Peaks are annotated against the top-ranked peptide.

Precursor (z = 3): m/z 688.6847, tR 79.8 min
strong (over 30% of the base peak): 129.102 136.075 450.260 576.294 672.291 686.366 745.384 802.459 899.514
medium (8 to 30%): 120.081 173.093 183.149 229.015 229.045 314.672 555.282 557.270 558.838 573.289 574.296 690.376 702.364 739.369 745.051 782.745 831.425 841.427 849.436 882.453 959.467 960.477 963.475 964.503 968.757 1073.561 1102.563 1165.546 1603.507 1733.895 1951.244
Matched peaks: Imm-Y (136.075) | y8++ (450.260) | b5-H2O (555.282) | b5 (573.289) | y5 (576.294) | b6 (686.366) | y7 (802.459) | b7-H2O (831.425) | b7 (849.436) | y8 (899.514) | y17-H2O++ (959.467) | b8 (963.475) | b10 (1165.546)
Likeliest peptide: KTEVDIYNSDPLIC(cam)RAGL, 0.90
PTMs: carbamidomethylation on C14 | Monoisotopic mass: 2063.0357 Da | Precursor mass error: -1.7 ppm | Share of listed intensity explained: 48% | Bonds covered: 7 of 17 | Measured neutral mass: 2063.032 Da | Order taken from the database: K1-D5, S9-D10, C14-L18

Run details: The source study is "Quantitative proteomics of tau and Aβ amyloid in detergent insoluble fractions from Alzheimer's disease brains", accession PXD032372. The specimen is from Homo sapiens. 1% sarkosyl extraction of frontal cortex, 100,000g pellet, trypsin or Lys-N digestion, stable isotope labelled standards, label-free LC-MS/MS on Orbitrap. Conditions of this sample: material: frontal cortex; clinical group: Alzheimer's disease. Proteins were digested with Lys-N. Peptides were fragmented with HCD and the spectra were recorded on Orbitrap Eclipse.